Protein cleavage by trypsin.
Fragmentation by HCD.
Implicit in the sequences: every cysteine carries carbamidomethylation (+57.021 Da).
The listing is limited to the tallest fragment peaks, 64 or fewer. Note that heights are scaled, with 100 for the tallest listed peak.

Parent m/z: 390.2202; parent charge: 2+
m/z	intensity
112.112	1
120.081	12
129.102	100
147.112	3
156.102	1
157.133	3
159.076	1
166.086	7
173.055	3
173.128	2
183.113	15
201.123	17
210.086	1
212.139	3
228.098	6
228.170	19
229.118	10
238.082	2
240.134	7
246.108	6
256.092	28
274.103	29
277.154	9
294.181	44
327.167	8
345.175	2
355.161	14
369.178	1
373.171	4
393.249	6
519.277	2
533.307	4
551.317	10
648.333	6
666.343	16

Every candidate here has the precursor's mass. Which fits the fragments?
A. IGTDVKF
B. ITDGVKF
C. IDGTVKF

It's C: IDGTVKF. The matched b and y ions number 4 for A, 4 for B and 6 for C.

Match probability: 99%
Annotated peaks: 120.081 (immonium F), 166.086 (y1), 201.123 (a2), 229.118 (b2), 256.092 (internal DGT-H2O), 274.103 (internal DGT), 277.154 (y2-NH3), 294.181 (y2), 369.178 (b4-H2O), 373.171 (internal DGTV), 393.249 (y3), 533.307 (y5-H2O), 551.317 (y5), 648.333 (y6-H2O), 666.343 (y6)